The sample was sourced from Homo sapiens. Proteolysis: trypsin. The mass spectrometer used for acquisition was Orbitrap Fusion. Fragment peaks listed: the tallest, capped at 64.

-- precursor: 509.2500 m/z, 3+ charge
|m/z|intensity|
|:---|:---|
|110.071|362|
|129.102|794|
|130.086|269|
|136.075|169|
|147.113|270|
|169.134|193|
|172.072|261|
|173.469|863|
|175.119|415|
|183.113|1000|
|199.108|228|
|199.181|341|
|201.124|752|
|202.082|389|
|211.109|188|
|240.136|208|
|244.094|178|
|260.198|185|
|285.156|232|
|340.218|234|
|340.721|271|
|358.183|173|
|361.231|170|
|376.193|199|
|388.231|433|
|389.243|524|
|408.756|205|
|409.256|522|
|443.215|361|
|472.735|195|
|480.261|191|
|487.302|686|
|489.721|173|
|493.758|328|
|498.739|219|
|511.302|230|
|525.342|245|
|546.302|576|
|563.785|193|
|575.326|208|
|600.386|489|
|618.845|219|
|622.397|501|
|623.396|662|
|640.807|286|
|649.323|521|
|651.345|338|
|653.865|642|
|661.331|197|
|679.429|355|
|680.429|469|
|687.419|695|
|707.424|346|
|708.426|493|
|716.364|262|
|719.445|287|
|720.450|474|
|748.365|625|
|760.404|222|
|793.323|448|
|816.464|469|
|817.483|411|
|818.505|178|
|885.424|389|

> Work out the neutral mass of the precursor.
Using (m/z − 1.00728) × 3, the mass is 1524.728 Da.

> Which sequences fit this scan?
EVGNLQHSN[+0.9840]GLNSR - 99%

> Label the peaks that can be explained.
{"a_2": 201.124, "y_7": 748.365, "y_5": 546.302, "y_12^2+": 649.323, "y_1": 175.119, "y_8": 885.424, "Imm-H": 110.071, "y_8^2+": 443.215, "y_12-NH3^2+": 640.807, "GNL internal": 285.156, "y_9-NH3^2+": 498.739, "y_3": 376.193, "y_6": 661.331, "y_10^2+": 563.785, "b_2-H2O": 211.109, "y_3-H2O": 358.183}